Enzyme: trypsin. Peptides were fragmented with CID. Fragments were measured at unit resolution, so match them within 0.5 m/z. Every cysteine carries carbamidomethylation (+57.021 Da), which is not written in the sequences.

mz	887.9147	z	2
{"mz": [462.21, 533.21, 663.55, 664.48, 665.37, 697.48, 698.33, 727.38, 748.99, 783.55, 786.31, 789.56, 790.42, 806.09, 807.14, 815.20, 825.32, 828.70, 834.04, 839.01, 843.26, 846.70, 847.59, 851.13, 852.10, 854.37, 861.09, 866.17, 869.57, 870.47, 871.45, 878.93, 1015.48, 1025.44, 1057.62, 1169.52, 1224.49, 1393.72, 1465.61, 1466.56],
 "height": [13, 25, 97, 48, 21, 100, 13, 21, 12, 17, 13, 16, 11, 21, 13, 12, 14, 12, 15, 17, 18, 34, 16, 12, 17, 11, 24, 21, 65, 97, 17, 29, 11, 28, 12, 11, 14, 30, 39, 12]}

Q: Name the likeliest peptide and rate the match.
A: [Gln->pyro-Glu]-QPIGTAAQGGGADDKDYK
Confidence: 99%
Also possible: none found

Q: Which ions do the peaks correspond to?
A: 1465.61 = b16 | 878.93 = prec-H2O 2+ | 1025.44 = y10 | 533.21 = b6-H2O | 727.38 = y15 2+ | 783.55 = y6 | 1224.49 = y12 | 462.21 = b5-H2O | 1466.56 = b16 isotope | 854.37 = y7

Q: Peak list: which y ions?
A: y6, y7, y10, y12 and y15.

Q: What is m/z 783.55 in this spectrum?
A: mz=783.55; ion=y6; description=the last 6 residues (DDKDYK), charge 1+